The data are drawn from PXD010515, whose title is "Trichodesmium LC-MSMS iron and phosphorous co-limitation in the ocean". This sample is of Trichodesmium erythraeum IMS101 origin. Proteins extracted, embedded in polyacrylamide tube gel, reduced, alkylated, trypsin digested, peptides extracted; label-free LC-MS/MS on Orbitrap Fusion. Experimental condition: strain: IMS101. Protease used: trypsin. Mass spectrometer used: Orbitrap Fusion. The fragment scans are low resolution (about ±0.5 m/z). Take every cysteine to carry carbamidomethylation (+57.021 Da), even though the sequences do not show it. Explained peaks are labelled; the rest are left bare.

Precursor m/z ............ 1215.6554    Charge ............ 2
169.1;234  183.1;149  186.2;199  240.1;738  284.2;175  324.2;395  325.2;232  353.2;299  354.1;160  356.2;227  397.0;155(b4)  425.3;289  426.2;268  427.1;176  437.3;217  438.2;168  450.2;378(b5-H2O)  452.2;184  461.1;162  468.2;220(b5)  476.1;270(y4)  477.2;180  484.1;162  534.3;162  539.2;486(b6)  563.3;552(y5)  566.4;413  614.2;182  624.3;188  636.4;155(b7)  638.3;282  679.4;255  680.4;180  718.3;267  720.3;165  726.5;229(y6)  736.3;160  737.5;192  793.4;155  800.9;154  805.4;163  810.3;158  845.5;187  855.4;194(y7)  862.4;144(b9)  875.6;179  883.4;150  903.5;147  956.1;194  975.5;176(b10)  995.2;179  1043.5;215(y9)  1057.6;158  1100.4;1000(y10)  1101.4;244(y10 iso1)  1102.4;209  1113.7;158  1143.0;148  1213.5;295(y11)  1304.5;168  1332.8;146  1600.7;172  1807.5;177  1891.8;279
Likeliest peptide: IGEPAAPILLEILGSTEYSESIK
Certainty: confident
Chemical formula: C110H180N24O37; Calculated monoisotopic mass: 2429.2941 Da; Explained intensity: 31%; Bonds covered: 13 of 22; From protein: PBS lyase HEAT-like repeat (Tery_0978, Q117G5); Position in protein: 163-185; Protein's organism: Trichodesmium erythraeum; Order not fixed by the main ion series: I1-P4, E11-I12, S15-T16, E20-K23